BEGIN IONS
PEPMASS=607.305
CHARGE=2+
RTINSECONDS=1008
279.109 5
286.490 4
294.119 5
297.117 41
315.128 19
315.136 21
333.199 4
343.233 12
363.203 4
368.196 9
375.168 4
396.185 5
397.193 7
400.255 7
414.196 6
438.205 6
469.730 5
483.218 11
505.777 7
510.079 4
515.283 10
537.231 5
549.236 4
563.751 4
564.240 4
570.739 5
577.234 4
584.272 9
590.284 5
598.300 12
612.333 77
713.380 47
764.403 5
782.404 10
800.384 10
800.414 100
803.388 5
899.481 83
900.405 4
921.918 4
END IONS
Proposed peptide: EGQVSTPDGPVK - 99%
Formula: C51H84N14O20
Monoisotopic mass: 1212.5986 Da
Matched intensity: 76%
Bond coverage: 7 of 11
Source protein: Peptidyl-tRNA hydrolase (pth, B8GZU8)
Location: 48-59
Observed mass: 1212.595 Da
Order not fixed by the main ion series: E1-Q3, P10-K12
Peaks accounted for:
297.117	b3-H2O
315.128	b3
343.233	y3
396.185	b4-H2O
400.255	y4
414.196	b4
483.218	b5-H2O
515.283	y5
584.272	b6-H2O
598.300	prec-H2O²⁺
612.333	y6
713.380	y7
782.404	y8-H2O
800.414	y8
899.481	y9

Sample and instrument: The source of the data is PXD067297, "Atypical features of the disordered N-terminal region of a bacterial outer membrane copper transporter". The analysed material came from Caulobacter vibrioides NA1000. The peptides come from proteins digested with trypsin. Instrument used: timsTOF Pro.